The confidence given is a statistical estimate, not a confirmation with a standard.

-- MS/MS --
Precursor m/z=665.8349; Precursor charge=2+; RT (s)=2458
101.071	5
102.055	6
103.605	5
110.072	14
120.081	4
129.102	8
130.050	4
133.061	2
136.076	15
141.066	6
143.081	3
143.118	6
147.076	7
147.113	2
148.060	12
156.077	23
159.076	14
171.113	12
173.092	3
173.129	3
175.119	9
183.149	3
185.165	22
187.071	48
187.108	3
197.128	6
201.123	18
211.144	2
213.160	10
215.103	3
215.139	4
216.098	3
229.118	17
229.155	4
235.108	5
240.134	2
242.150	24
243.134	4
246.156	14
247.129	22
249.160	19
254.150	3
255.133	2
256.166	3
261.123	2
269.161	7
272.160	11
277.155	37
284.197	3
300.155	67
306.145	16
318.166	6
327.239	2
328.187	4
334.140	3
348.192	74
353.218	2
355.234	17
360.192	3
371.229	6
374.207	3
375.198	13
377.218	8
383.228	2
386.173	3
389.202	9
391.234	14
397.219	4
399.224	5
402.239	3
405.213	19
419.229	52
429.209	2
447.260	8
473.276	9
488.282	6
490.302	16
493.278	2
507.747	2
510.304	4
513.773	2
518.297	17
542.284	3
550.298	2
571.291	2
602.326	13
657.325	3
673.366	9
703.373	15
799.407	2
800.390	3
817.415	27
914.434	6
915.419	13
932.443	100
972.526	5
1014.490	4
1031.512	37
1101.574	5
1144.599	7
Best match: GELVDNTNIEAR
Match confidence: 99%
Also possible: -
PTMs: none | Calculated mass: 1329.6525 Da | Mass error: +2.1 ppm | Matched intensity: 39% | Backbone bonds with an ion: 10 of 11 | Precursor neutral mass: 1329.655 Da | Specificity: one end was not made by the enzyme | Residues whose order the peaks leave open: G1-E2
Assignments: imm. E 102.055, a2 159.076, y1 175.119, b2 187.071, y2 246.156, a3 272.160, b3 300.155, int LVD 328.187, a4 371.229, y3 375.198, b4 399.224, y4 488.282, y9-17^2 507.747, y5 602.326, parent-17^2 657.325, y6 703.373, y7-18 799.407, y7-17 800.390, y7 817.415, y8-18 914.434, y8-17 915.419, y8 932.443, y9-17 1014.490, y9 1031.512, y10 1144.599

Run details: Sample species: Caenorhabditis elegans. Sample details: material: whole worms; genotype: wild type; time: day 5 of adulthood; extract: diGly (K-ε-GG) peptide enrichment; treatment: vector RNAi (control). The peptides result from digestion with trypsin. Instrument = Q Exactive HF; fragmentation = HCD.